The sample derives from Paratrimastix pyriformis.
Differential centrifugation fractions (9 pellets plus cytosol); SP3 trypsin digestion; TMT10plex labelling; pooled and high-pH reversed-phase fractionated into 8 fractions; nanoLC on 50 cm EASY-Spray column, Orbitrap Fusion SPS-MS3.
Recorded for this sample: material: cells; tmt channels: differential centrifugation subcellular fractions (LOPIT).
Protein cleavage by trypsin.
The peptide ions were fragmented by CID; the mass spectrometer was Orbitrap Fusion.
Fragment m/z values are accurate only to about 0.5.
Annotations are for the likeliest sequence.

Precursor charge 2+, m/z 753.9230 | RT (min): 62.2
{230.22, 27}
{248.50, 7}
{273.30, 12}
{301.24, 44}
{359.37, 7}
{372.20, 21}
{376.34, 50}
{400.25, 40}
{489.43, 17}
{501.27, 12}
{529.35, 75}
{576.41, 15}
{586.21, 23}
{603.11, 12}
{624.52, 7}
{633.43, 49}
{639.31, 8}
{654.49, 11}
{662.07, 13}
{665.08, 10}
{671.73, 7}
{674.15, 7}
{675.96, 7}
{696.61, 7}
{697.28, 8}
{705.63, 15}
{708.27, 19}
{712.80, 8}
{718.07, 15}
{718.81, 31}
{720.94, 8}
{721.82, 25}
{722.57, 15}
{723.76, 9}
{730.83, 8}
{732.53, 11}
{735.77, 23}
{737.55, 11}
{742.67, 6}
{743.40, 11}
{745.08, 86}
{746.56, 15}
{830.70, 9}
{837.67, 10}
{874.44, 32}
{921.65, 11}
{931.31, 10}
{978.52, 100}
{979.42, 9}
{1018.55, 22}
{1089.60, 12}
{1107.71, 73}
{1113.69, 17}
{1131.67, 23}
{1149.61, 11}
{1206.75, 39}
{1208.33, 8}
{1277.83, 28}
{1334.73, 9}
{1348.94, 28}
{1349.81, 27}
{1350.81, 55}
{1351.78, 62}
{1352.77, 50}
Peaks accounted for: 376.34 = y1 +K[+229.1629], 489.43 = y2 +L, 576.41 = y3 +S, 633.43 = y4 +G, 921.65 = y6 +C[+57.0215]Q, 978.52 = y7 +G, 1107.71 = y8 +E, 1206.75 = y9 +V, 301.24 = b1 +[+229.1629]-A, 400.25 = b2 +V, 529.35 = b3 +E, 874.44 = b6 +GC[+57.0215]Q, 1018.55 = b8 +GS, 1131.67 = b9 +L, 359.37 = y1-NH3, 1089.60 = y8-H2O, 273.30 = a1, 501.27 = a3, 372.20 = a2 or y5-H2O 2+, 745.08 = parent-H2O 2+, 979.42 = y7 isotope
Leading candidate: [+229.1629]-AVEGC[+57.0215]QGSLK[+229.1629]
Conf.: near certain
PTMs: a TMT 6/10/11-plex tag on the N-terminus, carbamidomethylation on C5 and a TMT 6/10/11-plex tag on K10; Molecular formula: C58[13C]8H113N15[15N]2O20S; Calculated monoisotopic mass: 1505.8278 Da; Precursor error: +2.4 ppm; Intensity explained: 51%; Bonds covered: 8 of 9; Protein: Alpha-actinin A (PAPYR_10900, A0ABQ8U4V7); Observed mass: 1505.831 Da; Stretches of unproven order: C5-Q6